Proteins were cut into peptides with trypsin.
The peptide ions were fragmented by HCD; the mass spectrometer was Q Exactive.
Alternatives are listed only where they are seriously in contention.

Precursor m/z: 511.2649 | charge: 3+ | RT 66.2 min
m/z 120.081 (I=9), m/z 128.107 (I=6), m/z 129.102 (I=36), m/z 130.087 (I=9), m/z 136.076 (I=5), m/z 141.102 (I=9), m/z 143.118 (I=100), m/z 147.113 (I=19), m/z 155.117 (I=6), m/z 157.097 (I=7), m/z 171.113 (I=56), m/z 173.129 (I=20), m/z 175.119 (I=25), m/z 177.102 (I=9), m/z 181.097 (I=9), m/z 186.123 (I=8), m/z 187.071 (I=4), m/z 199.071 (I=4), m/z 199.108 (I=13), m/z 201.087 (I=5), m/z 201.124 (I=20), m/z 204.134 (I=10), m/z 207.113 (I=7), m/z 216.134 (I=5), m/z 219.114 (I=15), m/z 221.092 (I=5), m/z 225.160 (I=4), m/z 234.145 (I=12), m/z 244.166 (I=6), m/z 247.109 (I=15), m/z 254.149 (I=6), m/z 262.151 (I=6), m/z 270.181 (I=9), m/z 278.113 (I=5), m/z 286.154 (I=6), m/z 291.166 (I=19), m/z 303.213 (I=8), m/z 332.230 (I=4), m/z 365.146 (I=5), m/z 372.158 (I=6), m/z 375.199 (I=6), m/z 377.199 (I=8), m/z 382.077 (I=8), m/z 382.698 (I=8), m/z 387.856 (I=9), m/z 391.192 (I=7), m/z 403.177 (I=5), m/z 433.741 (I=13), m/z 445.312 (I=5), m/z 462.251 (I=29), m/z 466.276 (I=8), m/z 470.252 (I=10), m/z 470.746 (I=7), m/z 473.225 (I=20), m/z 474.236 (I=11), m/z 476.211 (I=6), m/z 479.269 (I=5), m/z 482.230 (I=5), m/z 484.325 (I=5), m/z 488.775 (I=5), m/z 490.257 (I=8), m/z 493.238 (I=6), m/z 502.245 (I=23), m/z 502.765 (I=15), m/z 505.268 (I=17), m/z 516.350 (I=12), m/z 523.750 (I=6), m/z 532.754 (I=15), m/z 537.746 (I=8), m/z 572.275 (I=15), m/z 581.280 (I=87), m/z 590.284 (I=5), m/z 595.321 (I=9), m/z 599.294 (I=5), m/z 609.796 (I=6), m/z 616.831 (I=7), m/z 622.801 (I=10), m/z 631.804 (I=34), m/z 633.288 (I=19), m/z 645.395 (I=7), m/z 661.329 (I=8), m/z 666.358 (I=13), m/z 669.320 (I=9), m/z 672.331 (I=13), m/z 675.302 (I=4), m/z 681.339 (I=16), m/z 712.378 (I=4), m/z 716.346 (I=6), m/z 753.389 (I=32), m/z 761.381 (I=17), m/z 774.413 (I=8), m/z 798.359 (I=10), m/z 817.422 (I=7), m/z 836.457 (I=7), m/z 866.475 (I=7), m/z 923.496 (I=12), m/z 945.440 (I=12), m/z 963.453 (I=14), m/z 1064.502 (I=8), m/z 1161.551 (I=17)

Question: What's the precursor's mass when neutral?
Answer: From (m/z − 1.00728) × 3 we get 1530.773 Da.

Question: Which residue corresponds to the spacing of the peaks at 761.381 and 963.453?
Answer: For a gap of 202.072, the match is tryptophan (W) with oxidation, with residue mass 202.074.

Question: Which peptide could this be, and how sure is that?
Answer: AVVTPTW[Oxidation]KEEAER (highly likely)

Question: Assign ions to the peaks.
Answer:
143.118 → a2
171.113 → b2
173.129 → internal VT-CO
175.119 → y1
181.097 → internal TP-H2O
199.108 → internal TP
201.087 → internal EA
201.124 → internal VT
270.181 → b3
286.154 → y2-H2O
375.199 → y3
473.225 → y7-H2O 2+
482.230 → y7 2+
523.750 → y8-H2O 2+
532.754 → y8 2+
572.275 → y9-H2O 2+
581.280 → y9 2+
622.801 → y10-H2O 2+
631.804 → y10 2+
633.288 → y5
672.331 → y11-H2O 2+
681.339 → y11 2+
753.389 → b7-H2O
761.381 → y6
945.440 → y7-H2O
963.453 → y7
1064.502 → y8
1161.551 → y9

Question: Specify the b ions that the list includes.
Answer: b2 and b3.

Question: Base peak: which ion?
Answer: Identity of m/z 143.118: a2 - the first 2 residues (AV), charge 1+, minus CO.

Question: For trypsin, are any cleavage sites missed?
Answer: 1 skipped, after K8.